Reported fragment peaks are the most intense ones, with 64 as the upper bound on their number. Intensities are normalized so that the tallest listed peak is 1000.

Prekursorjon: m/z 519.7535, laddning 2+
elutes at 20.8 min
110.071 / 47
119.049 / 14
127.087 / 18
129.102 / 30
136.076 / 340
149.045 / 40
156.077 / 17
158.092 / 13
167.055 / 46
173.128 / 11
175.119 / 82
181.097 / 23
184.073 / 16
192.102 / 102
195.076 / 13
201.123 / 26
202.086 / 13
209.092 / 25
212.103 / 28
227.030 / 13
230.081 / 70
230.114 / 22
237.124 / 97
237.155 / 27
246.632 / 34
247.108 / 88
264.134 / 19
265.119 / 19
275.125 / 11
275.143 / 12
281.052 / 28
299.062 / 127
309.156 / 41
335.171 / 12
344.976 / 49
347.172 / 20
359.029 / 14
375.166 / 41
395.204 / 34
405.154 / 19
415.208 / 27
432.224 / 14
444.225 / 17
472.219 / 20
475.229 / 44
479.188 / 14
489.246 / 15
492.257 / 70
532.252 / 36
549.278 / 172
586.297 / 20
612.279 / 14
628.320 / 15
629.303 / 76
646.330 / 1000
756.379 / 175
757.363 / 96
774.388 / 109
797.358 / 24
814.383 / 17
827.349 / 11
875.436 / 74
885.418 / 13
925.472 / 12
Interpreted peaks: 136.076 is immonium Y | 158.092 is y1-NH3 | 175.119 is y1 | 212.103 is int. GPG | 230.114 is int. TQ | 237.124 is a2 | 246.632 is y4²⁺ | 247.108 is b2-H2O | 265.119 is b2 | 275.143 is y5²⁺ | 309.156 is int. PGPG | 375.166 is b3-H2O | 395.204 is y3 | 472.219 is b4-H2O | 475.229 is y4-NH3 | 492.257 is y4 | 532.252 is y5-NH3 | 549.278 is y5 | 629.303 is y6-NH3 | 646.330 is y6 | 757.363 is y7-NH3 | 774.388 is y7 | 875.436 is y8
Possible peptides:
1. YTQPGPGYR	firm
Formula: C47H67N13O14
Calculated mass: 1037.4930 Da
Explained intensity: 67%
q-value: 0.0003
Protein: Protein TFG (TFG, Q92734)
Protein's organism: Homo sapiens
Measured neutral mass: 1037.492 Da
Residues whose order the peaks leave open: G7-Y8

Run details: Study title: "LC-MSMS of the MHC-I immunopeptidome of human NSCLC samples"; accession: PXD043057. This sample is of Homo sapiens origin. Conditions of this sample: material: lung tumor tissue; clinical group: non-small cell lung carcinoma; extract: MHC class I immunoprecipitation (W6/32), eluted peptides. The peptides were analyzed without enzymatic digestion. Mass spectrometer: orbitrap.